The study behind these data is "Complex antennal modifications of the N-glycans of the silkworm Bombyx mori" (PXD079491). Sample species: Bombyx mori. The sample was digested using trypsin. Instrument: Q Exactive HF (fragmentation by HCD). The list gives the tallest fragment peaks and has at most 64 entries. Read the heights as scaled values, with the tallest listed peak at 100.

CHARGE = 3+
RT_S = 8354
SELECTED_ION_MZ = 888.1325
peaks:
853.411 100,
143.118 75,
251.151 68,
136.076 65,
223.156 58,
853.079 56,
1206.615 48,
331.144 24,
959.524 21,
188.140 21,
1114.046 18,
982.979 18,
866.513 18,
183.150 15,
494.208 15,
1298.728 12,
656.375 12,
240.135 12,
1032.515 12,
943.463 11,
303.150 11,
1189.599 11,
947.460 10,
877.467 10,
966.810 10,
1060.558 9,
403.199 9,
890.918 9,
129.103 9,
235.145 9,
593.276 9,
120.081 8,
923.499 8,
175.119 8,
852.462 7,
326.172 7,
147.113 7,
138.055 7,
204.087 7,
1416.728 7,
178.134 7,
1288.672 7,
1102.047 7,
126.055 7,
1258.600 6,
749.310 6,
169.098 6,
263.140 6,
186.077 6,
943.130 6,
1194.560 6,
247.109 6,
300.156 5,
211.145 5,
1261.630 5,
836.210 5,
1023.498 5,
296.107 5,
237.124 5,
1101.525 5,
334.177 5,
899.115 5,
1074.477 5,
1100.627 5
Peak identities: 175.119 [y1 +R] | 852.462 [y7] | 923.499 [y8 +A] | 1060.558 [y9 +H] | 1189.599 [y10 +E] | 1288.672 [y11 +V] | 1416.728 [y12 +Q] | 1206.615 [y22²⁺] | 251.151 [b2 +HL] | 223.156 [a2] | 334.177 [internal AYV] | 136.076 [Y immonium]
Proposed sequence: HLPITDAADAQLQVEHAYVNTVTR [fairly confident, 90%]
Modified residues: none; Error: +9.2 ppm; Explained intensity: 31%; Backbone bonds with an ion: 8 of 23; Protein's organism: Bombyx mori; Neutral mass: 2661.376 Da